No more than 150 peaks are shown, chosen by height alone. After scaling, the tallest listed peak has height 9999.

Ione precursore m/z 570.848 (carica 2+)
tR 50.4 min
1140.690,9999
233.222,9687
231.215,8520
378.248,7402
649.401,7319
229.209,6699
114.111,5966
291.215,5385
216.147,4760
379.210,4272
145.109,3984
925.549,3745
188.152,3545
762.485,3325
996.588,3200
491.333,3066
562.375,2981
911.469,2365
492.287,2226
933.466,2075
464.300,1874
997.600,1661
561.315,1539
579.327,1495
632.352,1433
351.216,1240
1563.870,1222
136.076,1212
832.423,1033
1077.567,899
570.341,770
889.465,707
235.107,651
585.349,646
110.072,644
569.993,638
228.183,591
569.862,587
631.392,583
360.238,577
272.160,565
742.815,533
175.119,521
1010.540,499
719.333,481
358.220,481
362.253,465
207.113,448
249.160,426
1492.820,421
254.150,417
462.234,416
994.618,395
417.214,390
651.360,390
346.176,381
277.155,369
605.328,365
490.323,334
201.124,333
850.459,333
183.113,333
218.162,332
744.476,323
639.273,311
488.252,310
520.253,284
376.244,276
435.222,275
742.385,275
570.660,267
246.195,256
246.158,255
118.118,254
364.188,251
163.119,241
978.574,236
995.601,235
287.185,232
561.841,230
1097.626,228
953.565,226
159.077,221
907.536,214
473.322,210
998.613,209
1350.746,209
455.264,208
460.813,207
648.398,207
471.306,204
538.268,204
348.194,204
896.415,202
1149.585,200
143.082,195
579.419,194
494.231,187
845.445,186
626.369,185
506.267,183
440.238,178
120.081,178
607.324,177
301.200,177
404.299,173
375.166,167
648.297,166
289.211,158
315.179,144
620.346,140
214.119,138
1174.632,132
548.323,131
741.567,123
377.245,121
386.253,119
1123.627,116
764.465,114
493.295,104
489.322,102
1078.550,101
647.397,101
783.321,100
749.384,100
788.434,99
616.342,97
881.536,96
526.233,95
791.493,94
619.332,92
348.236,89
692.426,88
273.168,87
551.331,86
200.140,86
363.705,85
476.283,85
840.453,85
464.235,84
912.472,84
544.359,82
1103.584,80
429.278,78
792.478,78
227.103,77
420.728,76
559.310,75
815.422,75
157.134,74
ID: [iTRAQ4plex]-AYLSALSK[iTRAQ4plex] (prob. 0.99)
Modifications: an iTRAQ 4-plex tag on the N-terminus and an iTRAQ 4-plex tag on K8
Elemental formula: C47[13C]6H89N11[15N]2O14
Theoretical neutral mass: 1139.6794 Da
Cleavages seen: 7 of 7
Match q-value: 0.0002
Taxon: Neisseria gonorrhoeae
Observed mass: 1139.681 Da
Order not fixed by the main ion series: none
Fragment assignments: 291.215 (y1), 378.248 (y2), 491.333 (y3), 649.401 (y5), 762.485 (y6), 925.549 (y7), 216.147 (b1), 379.210 (b2), 579.327 (b4), 360.238 (y2-H2O), 473.322 (y3-H2O), 544.359 (y4-H2O), 631.392 (y5-H2O), 744.476 (y6-H2O), 907.536 (y7-H2O), 561.315 (b4-H2O), 632.352 (b5-H2O), 188.152 (a1), 351.216 (a2), 464.300 (a3), 551.331 (a4), 561.841 (p-H2O++), 1140.690 (p), 159.077 (internal-SA), 183.113 (internal-LS-H2O), 201.124 (internal-LS), 249.160 (internal-YL-CO), 254.150 (internal-LSA-H2O), 272.160 (internal-LSA), 277.155 (internal-YL), 346.176 (internal-YLS-H2O), 364.188 (internal-YLS), 435.222 (internal-YLSA), 136.076 (Imm-Y), 145.109 (cleaved tag), 114.111 (reporter)

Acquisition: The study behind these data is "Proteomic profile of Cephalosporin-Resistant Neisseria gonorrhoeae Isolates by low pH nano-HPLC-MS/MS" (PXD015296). The biological source of the sample is Neisseria gonorrhoeae. Sample details: material: cells; medium: GC agar; time: 20 h growth; extract: whole-cell lysate, tryptic peptides; itraq channels: reference strain ATCC 49226 (114) and three cephalosporin-resistant clinical isolates (115, 116, 117). The enzyme used for digestion was trypsin. For these measurements the instrument was Q Exactive.